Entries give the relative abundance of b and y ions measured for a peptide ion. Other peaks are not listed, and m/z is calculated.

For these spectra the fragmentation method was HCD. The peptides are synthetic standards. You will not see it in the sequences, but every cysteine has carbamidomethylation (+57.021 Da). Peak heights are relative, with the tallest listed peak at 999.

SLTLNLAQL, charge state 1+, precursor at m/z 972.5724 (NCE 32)
```
(201.123 327) b(2),
(260.160 360) y(2),
(302.171 999) b(3),
(331.198 94) y(3),
(415.255 230) b(4),
(529.298 548) b(5),
(642.382 914) b(6),
(713.419 234) b(7),
(841.478 90) b(8)
```

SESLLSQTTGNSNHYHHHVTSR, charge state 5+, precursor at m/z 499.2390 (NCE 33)
```
(175.119 384) y(1),
(217.082 861) b(2),
(300.167 530) y(5)^2,
(304.114 519) b(3),
(363.199 277) y(3),
(368.696 376) y(6)^2,
(417.198 356) b(4),
(437.226 161) y(7)^2,
(462.267 437) y(4),
(515.907 567) y(13)^3,
(530.282 273) b(5),
(549.589 943) y(14)^3,
(583.272 576) y(15)^3,
(587.287 300) y(9)^2,
(599.326 711) y(5),
(617.314 168) b(6),
(644.308 278) y(10)^2,
(687.824 453) y(11)^2,
(736.385 239) y(6),
(744.846 242) y(12)^2,
(773.356 999) y(13)^2,
(823.880 395) y(14)^2,
(873.444 297) y(7),
(874.404 235) y(15)^2
```

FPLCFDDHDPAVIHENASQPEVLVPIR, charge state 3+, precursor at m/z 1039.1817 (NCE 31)
```
(175.119 249) y(1),
(245.128 285) b(2),
(358.213 86) b(3),
(385.256 580) y(3),
(484.324 139) y(4),
(518.243 93) b(4),
(574.229 100) b(9)^2,
(597.408 118) y(5),
(658.274 132) b(11)^2,
(696.477 103) y(6),
(707.808 141) b(12)^2,
(764.350 63) b(13)^2,
(780.339 124) b(6),
(794.926 223) y(14)^2,
(832.880 76) b(14)^2,
(851.468 62) y(15)^2,
(895.365 106) b(7),
(897.401 154) b(15)^2,
(922.572 999) y(8),
(954.423 147) b(16)^2,
(985.047 267) y(18)^2,
(989.941 139) b(17)^2,
(1050.631 170) y(9),
(1097.487 97) b(19)^2,
(1137.663 292) y(10),
(1147.451 466) b(9),
(1208.700 164) y(11),
(1299.651 98) y(23)^2,
(1322.743 358) y(12),
(1379.666 140) y(24)^2,
(1414.610 166) b(12),
(1451.785 337) y(13),
(1527.694 178) b(13),
(1588.844 162) y(14)
```

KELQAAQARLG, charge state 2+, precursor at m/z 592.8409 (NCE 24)
```
(189.123 38) y(2),
(258.145 215) b(2),
(345.224 162) y(3),
(371.229 414) b(3),
(407.730 31) y(8)^2,
(416.262 266) y(4),
(464.272 129) y(9)^2,
(498.783 479) b(9)^2,
(499.287 345) b(4),
(528.793 66) y(10)^2,
(544.320 373) y(5),
(555.325 467) b(10)^2,
(570.325 317) b(5),
(615.357 769) y(6),
(641.362 152) b(6),
(686.394 999) y(7),
(769.420 114) b(7),
(814.453 624) y(8),
(840.457 63) b(8),
(927.537 974) y(9),
(1056.580 809) y(10)
```

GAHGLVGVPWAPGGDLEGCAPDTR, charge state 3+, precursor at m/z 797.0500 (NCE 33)
```
(175.119 302) y(1),
(266.125 61) b(3),
(276.167 990) y(2),
(323.146 112) b(4),
(391.194 45) y(3),
(394.724 197) b(9)^2,
(436.230 193) b(5),
(488.246 262) y(4),
(535.299 178) b(6),
(559.283 209) y(5),
(592.320 300) b(7),
(672.796 819) y(13)^2,
(691.389 999) b(8),
(708.315 68) y(14)^2,
(719.314 86) y(6),
(776.336 476) y(7),
(905.378 313) y(8),
(974.521 87) b(10),
(1018.462 175) y(9),
(1045.558 301) b(11),
(1190.511 100) y(11),
(1247.532 181) y(12),
(1344.585 606) y(13)
```

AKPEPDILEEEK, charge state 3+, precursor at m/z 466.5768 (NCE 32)
```
(147.113 186) y(1),
(200.139 167) b(2),
(213.621 6) b(4)^2,
(262.147 44) b(5)^2,
(276.155 353) y(2),
(297.192 15) b(3),
(319.661 64) b(6)^2,
(324.166 130) y(5)^2,
(376.203 10) b(7)^2,
(380.708 9) y(6)^2,
(405.198 225) y(3),
(426.235 152) b(4),
(432.745 7) b(8)^2,
(486.748 75) y(8)^2,
(534.241 908) y(4),
(599.796 6) y(10)^2,
(638.314 839) b(6),
(647.325 999) y(5),
(663.843 17) y(11)^2,
(751.398 307) b(7),
(760.409 175) y(6),
(864.483 14) b(8),
(875.436 81) y(7),
(972.488 135) y(8),
(993.525 8) b(9),
(1101.531 12) y(9)
```

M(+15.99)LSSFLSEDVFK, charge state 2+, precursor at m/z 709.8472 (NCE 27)
```
(147.113 62) y(1),
(261.127 831) b(2),
(294.181 173) y(2),
(348.159 242) b(3),
(393.250 92) y(3),
(419.221 7) y(7)^2,
(435.191 38) b(4),
(492.755 9) y(8)^2,
(508.277 95) y(4),
(582.259 50) b(5),
(637.319 90) y(5),
(695.343 40) b(6),
(724.351 447) y(6),
(782.375 5) b(7),
(837.435 372) y(7),
(984.504 264) y(8),
(1026.445 20) b(9),
(1071.536 479) y(9),
(1125.513 11) b(10),
(1158.568 999) y(10),
(1271.652 78) y(11)
```

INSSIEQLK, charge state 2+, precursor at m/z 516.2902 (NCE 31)
```
(147.113 254) y(1),
(228.134 353) b(2),
(260.197 83) y(2),
(315.166 59) b(3),
(388.255 72) y(3),
(402.198 16) b(4),
(459.748 54) y(8)^2,
(517.298 235) y(4),
(630.382 248) y(5),
(717.414 280) y(6),
(804.446 999) y(7),
(918.489 567) y(8)
```

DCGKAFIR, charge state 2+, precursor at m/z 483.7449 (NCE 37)
```
(175.119 462) y(1),
(276.065 110) b(2),
(288.203 93) y(2),
(317.705 39) y(5)^2,
(333.086 25) b(3),
(346.216 69) y(6)^2,
(426.231 333) y(7)^2,
(435.271 332) y(3),
(461.181 10) b(4),
(506.309 999) y(4),
(532.218 36) b(5),
(634.404 232) y(5),
(679.287 15) b(6),
(691.425 869) y(6),
(851.456 18) y(7)
```

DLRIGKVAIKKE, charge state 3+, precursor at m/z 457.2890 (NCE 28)
```
(148.060 556) y(1),
(229.118 200) b(2),
(259.171 33) y(4)^2,
(276.155 402) y(2),
(294.689 373) y(5)^2,
(342.214 242) b(6)^2,
(344.224 844) y(6)^2,
(385.219 171) b(3),
(391.748 999) b(7)^2,
(404.250 331) y(3),
(408.271 588) y(7)^2,
(427.266 298) b(8)^2,
(436.782 36) y(8)^2,
(483.808 71) b(9)^2,
(493.324 29) y(9)^2,
(498.303 96) b(4),
(517.334 382) y(4),
(547.856 265) b(10)^2,
(555.325 250) b(5),
(571.374 77) y(10)^2,
(588.372 945) y(5),
(611.903 256) b(11)^2,
(627.916 9) y(11)^2,
(683.420 740) b(6),
(687.440 221) y(6),
(782.488 63) b(7),
(853.525 29) b(8),
(966.609 46) b(9)
```

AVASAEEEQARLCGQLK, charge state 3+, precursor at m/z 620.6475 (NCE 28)
```
(147.113 55) y(1),
(171.113 188) b(2),
(242.150 62) b(3),
(260.197 18) y(2),
(329.182 23) b(4),
(437.750 17) y(7)^2,
(601.819 30) y(10)^2,
(666.340 94) y(11)^2,
(730.862 195) y(12)^2,
(766.380 292) y(13)^2,
(809.896 328) y(14)^2,
(845.415 999) y(15)^2
```